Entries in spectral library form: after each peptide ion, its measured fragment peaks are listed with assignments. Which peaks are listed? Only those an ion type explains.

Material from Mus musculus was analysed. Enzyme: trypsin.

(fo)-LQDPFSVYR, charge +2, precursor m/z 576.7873
101.071	95	imm. Q
114.092	134	a1
120.081	238	imm. F
136.076	255	imm. Y
142.086	124	b1
175.119	160	y1
217.134	72	PF-CO internal
242.149	75	a2
244.092	43	QD internal
245.128	38	PF internal
252.134	60	b2-H2O
270.145	192	b2
321.156	37	y2-NH3
338.182	101	y2
367.161	65	b3-H2O
384.705	86	y6++
385.171	45	b3
437.253	56	y3
524.282	182	y4
671.350	175	y5
768.403	999	y6
883.430	146	y7
Assignment confidence: probable

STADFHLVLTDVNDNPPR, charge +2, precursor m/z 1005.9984
110.072	320	imm. H
120.081	75	imm. F
175.119	134	y1
189.086	85	b2
223.155	114	HL-CO internal
251.150	153	HL internal
285.134	117	FH internal
350.216	77	HLV internal
352.199	165	y3-NH3
357.139	260	b4-H2O
369.225	351	y3
375.150	439	b4
398.220	130	FHL internal
400.160	55	DFH internal
483.267	776	y4
504.206	62	b5-H2O
631.284	430	a6
641.267	132	b6-H2O
659.278	646	b6
712.334	99	y6
744.365	241	a7
745.384	214	y13++
754.354	102	b7-H2O
772.362	638	b7
811.406	327	y7
843.440	71	a8
871.430	455	b8
926.432	217	y8
984.516	175	b9
996.995	61	parent-H2O++
997.488	138	parent-NH3++
1027.479	509	y9
1140.564	865	y10
1200.580	75	b11
1239.633	999	y11
1352.715	639	y12
1489.763	173	y13
Assignment confidence: confident

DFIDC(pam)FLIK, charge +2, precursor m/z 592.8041
120.081	315	imm. F
129.102	83	y1-H2O
130.086	72	y1-NH3
147.113	122	y1
199.180	24	LI-CO internal
201.124	34	ID-CO internal
227.175	21	LI internal
229.118	31	ID internal
233.164	51	FI-CO internal
235.107	999	a2
245.091	22	b2-H2O
260.197	88	y2
261.159	27	FI internal
262.085	13	DC(pam)-CO internal
263.102	244	b2
290.080	67	DC(pam) internal
294.126	20	C(pam)F-CO internal
322.121	41	C(pam)F internal
358.176	14	b3-H2O
373.282	66	y3
376.185	14	b3
403.165	51	IDC(pam) internal
435.205	76	C(pam)FL internal
437.149	157	DC(pam)F internal
520.354	46	y4
548.292	13	C(pam)FLI internal
550.232	182	FIDC(pam) internal
694.395	157	y5
809.422	362	y6
922.505	222	y7
Assignment confidence: probable